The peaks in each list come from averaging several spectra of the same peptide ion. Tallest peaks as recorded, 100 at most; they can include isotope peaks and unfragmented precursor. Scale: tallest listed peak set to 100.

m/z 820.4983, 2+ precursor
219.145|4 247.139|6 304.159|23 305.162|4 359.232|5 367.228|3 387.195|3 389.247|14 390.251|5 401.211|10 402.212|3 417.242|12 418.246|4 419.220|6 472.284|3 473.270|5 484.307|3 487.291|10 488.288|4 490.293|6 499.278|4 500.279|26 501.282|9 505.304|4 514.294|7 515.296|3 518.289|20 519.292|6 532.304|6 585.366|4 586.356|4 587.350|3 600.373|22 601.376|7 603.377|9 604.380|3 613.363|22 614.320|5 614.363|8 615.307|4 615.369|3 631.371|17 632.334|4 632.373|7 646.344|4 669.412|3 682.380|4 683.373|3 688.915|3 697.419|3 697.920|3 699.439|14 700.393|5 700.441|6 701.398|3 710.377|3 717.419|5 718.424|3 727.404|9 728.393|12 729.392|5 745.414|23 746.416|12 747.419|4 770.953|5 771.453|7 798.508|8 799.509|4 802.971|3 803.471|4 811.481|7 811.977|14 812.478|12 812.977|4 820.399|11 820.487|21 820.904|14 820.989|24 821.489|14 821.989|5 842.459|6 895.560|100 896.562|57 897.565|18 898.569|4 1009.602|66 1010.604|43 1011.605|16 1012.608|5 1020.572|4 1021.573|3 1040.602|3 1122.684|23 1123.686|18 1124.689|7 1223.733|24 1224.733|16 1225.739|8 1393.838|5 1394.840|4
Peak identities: y8 = 895.56, y9 = 1009.60, y8 M+1 = 896.56, y9 M+1 = 1010.60, b5-H2O = 500.28, y11 = 1223.73, prec²⁺ M+1 = 820.99, b7 = 745.41, y10 = 1122.68, b3 = 304.16, y5 = 600.37, b6-H2O = 613.36, prec²⁺ = 820.49, b5 = 518.29, y10 M+1 = 1123.69, y8 M+2 = 897.57, b6 = 631.37, y11 M+1 = 1224.73, y9 M+2 = 1011.61, prec-NH3²⁺ = 811.98, prec²⁺ M+2 = 821.49, y6 = 699.44, a4 = 389.25, b7-NH3 = 728.39, prec-NH3²⁺ M+1 = 812.48, b7 M+1 = 746.42, b4 = 417.24, y4 = 487.29, b5-H2O M+1 = 501.28, b7-H2O = 727.40, a6 = 603.38, y7 = 798.51, b6-H2O M+1 = 614.36, y11 M+2 = 1225.74, y5 M+1 = 601.38, b6 M+1 = 632.37, y10 M+2 = 1124.69, prec-H2O²⁺ = 811.48, y14²⁺ M+1 = 771.45, b5 M+1 = 519.29, a5 = 490.29, internal FGLT = 419.22, y6 M+1 = 700.44, b8 = 842.46, b2 = 247.14, y14²⁺ = 770.95, a4 M+1 = 390.25, y3 = 359.23, a7 = 717.42, prec²⁺ M+3 = 821.99, y13 = 1393.84, b7-NH3 M+1 = 729.39, a10 = 1012.61, y4 M+1 = 488.29, prec-NH3²⁺ M+2 = 812.98, y8 M+3 = 898.57, b3 M+1 = 305.16, b7 M+2 = 747.42, y7 M+1 = 799.51, a2 = 219.15, b4 M+1 = 418.25, y9²⁺ = 505.30, y13 M+1 = 1394.84, a6 M+1 = 604.38, y13²⁺ = 697.42, a7 M+1 = 718.42, b10 = 1040.60, y13²⁺ M+1 = 697.92, b6-H2O M+2 = 615.37
Putative IDs:
- VFGLTINPVVLQAIR (confidence 0.99)
Molecular formula: C77H130N20O19; Cleavages seen: 12 of 14; Order taken from the database: A13-R15

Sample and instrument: The sample under study is from Zea mays. Ions fragmented via CID.